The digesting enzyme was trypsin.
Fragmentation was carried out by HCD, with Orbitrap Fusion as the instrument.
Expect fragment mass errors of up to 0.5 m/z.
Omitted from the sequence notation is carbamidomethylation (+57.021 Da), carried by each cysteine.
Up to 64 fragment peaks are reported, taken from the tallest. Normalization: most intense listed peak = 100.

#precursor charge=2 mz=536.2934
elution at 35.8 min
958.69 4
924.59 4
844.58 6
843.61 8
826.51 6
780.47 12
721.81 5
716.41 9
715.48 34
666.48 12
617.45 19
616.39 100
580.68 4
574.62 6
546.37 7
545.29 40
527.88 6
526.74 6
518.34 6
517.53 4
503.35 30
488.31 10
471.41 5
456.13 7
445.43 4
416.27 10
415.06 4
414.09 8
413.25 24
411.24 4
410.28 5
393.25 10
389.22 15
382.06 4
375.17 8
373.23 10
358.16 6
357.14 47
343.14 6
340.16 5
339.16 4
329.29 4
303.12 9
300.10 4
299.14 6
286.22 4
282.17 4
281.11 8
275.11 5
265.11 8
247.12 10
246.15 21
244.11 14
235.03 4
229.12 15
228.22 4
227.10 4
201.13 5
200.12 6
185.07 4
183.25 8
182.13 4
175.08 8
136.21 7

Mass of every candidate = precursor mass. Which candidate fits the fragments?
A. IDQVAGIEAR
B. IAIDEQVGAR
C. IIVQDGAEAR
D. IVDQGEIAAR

A = IDQVAGIEAR. Ion matches (b and y): 13 for A, 7 for B, 8 for C and 6 for D.

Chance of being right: 0.99
Fragment matches: {"y1": 175.08, "y2-18": 228.22, "b2": 229.12, "y2": 246.15, "a3": 329.29, "b3-18": 339.16, "b3-17": 340.16, "b3": 357.14, "y3": 375.17, "y8-18^2": 413.25, "y4": 488.31, "y5": 545.29, "y5 iso1": 546.37, "y6": 616.39, "y6 iso1": 617.45, "y7": 715.48, "y7 iso1": 716.41, "y8": 843.61, "y8 iso1": 844.58}